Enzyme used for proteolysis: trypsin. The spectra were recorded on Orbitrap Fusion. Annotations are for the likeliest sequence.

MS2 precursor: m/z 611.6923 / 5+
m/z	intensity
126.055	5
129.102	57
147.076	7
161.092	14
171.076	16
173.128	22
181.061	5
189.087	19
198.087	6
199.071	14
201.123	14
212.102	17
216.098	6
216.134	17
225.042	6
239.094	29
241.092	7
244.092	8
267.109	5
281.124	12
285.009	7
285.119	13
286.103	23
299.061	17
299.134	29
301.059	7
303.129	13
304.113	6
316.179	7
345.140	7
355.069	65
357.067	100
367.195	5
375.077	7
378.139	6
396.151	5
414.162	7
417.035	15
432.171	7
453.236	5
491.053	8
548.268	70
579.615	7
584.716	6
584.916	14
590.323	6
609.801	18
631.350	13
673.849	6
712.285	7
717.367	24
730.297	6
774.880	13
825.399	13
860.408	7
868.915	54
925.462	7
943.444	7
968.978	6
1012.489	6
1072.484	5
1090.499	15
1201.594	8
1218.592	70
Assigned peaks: 453.236 is y7(2+), 1218.592 is y10 +PSE, 609.801 is y10(2+), 673.849 is y11(2+) +K, 717.367 is y12(2+) +S, 774.880 is y13(2+) +D, 825.399 is y14(2+) +T, 868.915 is y15(2+) +S, 579.615 is y15(3+), 925.462 is y16(2+) +I, 968.978 is y17(2+) +S, 1012.489 is y18(2+) +S, 304.113 is b3 +ESS, 432.171 is b4 +Q, 730.297 is b7 +PNS, 129.102 is y1-18, 860.408 is y15-17(2+), 199.071 is b2-18, 286.103 is b3-18, 414.162 is b4-18, 712.285 is b7-18, 189.087 is a2, 281.124 is internal PNS-18, 285.119 is internal SSQ-18, 299.134 is internal PNS, 303.129 is internal SSQ
Proposed peptide: ESSQPNSLTSSSISTDSKPSESREEKEK
Confidence in the match: 90%
Molecular formula: C122H204N36O55
Precursor error: -0.7 ppm
Measured neutral mass: 3053.425 Da
Residues the ladder does not order: E1-S3, P5-S7, L8-S10, P19-E21, S22-K28